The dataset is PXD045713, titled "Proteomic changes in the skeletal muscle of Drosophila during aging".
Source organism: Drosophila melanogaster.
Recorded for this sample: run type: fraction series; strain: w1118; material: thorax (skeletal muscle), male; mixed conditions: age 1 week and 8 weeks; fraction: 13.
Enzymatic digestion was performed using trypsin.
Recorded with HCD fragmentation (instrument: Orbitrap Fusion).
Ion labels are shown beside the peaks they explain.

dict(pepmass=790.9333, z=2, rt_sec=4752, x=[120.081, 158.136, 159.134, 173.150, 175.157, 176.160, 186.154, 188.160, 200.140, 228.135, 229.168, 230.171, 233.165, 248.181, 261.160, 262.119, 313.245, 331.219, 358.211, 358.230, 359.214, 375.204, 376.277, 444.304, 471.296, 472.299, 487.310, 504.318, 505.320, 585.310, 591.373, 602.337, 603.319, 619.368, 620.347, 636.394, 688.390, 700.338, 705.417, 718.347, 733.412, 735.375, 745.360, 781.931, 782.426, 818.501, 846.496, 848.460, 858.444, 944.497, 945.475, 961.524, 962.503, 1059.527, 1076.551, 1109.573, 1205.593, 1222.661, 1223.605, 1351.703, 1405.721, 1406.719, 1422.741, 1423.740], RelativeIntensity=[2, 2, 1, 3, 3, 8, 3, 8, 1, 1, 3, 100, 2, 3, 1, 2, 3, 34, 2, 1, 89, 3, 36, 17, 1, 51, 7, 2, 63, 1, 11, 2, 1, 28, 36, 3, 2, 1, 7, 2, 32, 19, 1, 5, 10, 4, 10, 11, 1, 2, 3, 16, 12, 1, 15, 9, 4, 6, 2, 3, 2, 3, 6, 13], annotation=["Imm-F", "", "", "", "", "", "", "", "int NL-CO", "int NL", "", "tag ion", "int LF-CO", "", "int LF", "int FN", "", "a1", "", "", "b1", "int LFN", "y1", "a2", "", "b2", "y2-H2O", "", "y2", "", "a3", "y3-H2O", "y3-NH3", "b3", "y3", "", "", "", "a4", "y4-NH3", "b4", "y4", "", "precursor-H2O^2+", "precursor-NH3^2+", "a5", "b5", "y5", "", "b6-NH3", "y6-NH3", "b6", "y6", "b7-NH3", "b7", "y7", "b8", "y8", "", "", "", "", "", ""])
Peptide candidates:
- [TMT6plex]-ELFNLDDEK[TMT6plex], very strong
Monoisotopic mass: 1579.8499 Da
Mass error: +1.3 ppm
Matched intensity: 89%
Cleavages seen: 8 of 8
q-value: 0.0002
Protein's organism: Drosophila melanogaster